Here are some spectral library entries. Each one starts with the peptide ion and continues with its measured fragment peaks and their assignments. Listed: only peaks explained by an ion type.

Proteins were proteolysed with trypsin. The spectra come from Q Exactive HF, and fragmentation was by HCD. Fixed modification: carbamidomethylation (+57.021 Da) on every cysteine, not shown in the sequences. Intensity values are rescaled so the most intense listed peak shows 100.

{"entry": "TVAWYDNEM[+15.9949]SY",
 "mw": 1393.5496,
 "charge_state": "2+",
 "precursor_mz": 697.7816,
 "peaks": [[102.056,10,"E immonium"],[136.076,38,"Y immonium"],[159.092,47,"W immonium"],[173.129,100,"a2"],[182.081,49,"y1"],[183.113,5,"b2-H2O"],[201.124,52,"b2"],[230.129,13,"int AW-CO"],[235.074,5,"int M[+15.9949]S"],[244.093,6,"int NE"],[251.102,8,"y2-H2O"],[258.124,18,"int AW"],[269.114,28,"y2"],[272.161,21,"b3"],[359.121,6,"int DNE"],[391.128,9,"int NEM[+15.9949]"],[416.146,9,"y3"]]}
Chance of being right: 99%

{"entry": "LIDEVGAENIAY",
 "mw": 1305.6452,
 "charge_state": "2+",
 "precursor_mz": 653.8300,
 "peaks": [[102.055,12,"E immonium"],[136.076,47,"Y immonium"],[182.081,76,"y1"],[199.181,100,"a2"],[227.176,35,"b2"],[228.134,11,"int VGA"],[253.119,35,"y2"],[299.171,7,"int NIA"],[357.176,6,"int ENI"],[372.150,6,"int GAEN"],[457.228,10,"int IDEV"],[471.243,12,"b4"],[570.316,6,"b5"],[627.341,6,"b6"],[698.380,7,"b7"],[827.413,9,"b8"],[941.466,15,"b9"],[1062.486,6,"y10-H2O"]]}
Chance of being right: 99%

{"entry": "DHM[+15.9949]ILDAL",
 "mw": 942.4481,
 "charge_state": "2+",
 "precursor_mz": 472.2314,
 "peaks": [[104.053,11,"M immonium"],[110.072,11,"H immonium"],[114.092,12,"y1-H2O"],[132.102,100,"y1"],[203.139,31,"y2"],[225.098,8,"a2"],[253.094,48,"b2"],[336.130,25,"b3-CH4SO"],[382.120,6,"b3-H2O"],[400.129,57,"b3"],[485.217,9,"a4"],[513.212,59,"b4"],[626.293,18,"b5"],[677.327,13,"b6-CH4SO"],[741.322,29,"b6"],[812.353,12,"b7"]]}
Chance of being right: 99%

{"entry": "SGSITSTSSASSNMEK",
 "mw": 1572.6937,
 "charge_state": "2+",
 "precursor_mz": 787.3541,
 "peaks": [[145.062,19,"b2"],[214.081,26,"b3-H2O"],[232.093,61,"b3"],[327.167,33,"b4-H2O"],[428.208,23,"b5-H2O"],[521.239,21,"y4"],[608.265,23,"y5"],[695.299,30,"y6"],[766.333,20,"y7"],[853.368,31,"y8"],[940.400,63,"y9"],[1023.424,22,"y10-H2O"],[1041.441,63,"y10"],[1128.472,66,"y11"],[1229.523,100,"y12"]]}
Chance of being right: 99%

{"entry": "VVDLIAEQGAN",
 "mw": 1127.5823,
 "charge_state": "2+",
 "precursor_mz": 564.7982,
 "peaks": [[101.072,13,"Q immonium"],[102.055,5,"E immonium"],[116.035,4,"y1-NH3"],[129.066,6,"int GA"],[133.061,100,"y1"],[171.149,35,"a2"],[185.128,4,"int IA"],[186.087,5,"y2-H2O"],[187.072,7,"y2-NH3"],[199.144,19,"b2"],[199.181,15,"int LI-CO"],[201.087,10,"int AE"],[201.124,7,"int DL-CO"],[204.098,8,"y2"],[227.175,5,"int LI"],[229.117,9,"int DL"],[240.098,9,"int EQ-H2O"],[257.124,4,"int QGA"],[258.109,4,"int EQ"],[261.119,6,"y3"],[297.119,9,"int EQG-H2O"],[311.135,5,"int AEQ-H2O"],[314.171,52,"b3"],[315.130,3,"int EQG"],[328.189,9,"int VDL"],[329.145,9,"int AEQ"],[342.202,10,"int DLI"],[371.165,7,"y4-H2O"],[372.152,4,"y4-NH3"],[389.177,7,"y4"],[413.239,6,"int DLIA"],[427.255,20,"b4"],[441.268,6,"int VDLI"],[540.336,4,"b5"],[611.378,6,"b6"],[925.496,3,"b9"]]}
Chance of being right: 99%